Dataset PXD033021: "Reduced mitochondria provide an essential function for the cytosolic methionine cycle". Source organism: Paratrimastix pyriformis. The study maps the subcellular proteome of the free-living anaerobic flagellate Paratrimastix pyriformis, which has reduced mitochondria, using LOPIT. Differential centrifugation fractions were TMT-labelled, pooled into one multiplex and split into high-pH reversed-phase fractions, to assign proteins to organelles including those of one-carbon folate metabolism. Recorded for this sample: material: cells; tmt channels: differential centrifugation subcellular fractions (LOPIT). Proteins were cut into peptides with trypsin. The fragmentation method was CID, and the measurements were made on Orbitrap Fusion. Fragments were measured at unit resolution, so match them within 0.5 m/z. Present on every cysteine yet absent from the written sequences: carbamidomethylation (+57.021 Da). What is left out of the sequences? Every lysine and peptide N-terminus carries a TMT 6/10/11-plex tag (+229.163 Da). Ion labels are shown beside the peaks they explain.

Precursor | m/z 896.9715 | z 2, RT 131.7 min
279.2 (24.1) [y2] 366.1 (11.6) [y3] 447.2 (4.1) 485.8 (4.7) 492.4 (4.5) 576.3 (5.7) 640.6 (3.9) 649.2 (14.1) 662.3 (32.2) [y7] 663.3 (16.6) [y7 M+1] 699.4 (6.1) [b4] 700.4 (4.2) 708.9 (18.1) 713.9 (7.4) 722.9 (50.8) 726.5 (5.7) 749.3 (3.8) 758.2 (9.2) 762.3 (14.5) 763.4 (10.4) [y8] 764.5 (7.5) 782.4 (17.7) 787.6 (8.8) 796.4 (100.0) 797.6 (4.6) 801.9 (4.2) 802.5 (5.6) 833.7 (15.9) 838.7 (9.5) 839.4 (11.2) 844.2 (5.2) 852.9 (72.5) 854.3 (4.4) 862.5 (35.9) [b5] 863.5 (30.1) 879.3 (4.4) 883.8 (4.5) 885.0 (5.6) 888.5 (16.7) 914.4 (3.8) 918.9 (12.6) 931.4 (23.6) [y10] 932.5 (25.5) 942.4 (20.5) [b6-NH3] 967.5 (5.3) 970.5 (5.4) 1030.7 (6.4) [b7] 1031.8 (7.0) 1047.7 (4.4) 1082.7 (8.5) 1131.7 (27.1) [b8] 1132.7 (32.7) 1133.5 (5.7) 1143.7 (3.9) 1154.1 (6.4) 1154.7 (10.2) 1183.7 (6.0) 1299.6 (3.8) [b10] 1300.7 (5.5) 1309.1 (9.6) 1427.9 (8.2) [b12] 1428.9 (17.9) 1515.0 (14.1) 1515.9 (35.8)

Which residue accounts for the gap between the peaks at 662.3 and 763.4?
gap=101.1; residue=threonine (T); residue mass=101.0

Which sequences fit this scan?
{"QLDLYPATPAGASPY": "99%"}

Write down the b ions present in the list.
b4, b5, b7, b8, b10 and b12.

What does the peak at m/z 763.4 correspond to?
m/z: 763.4 | Ion: y8 | Description: the last 8 residues (TPAGASPY), charge 1+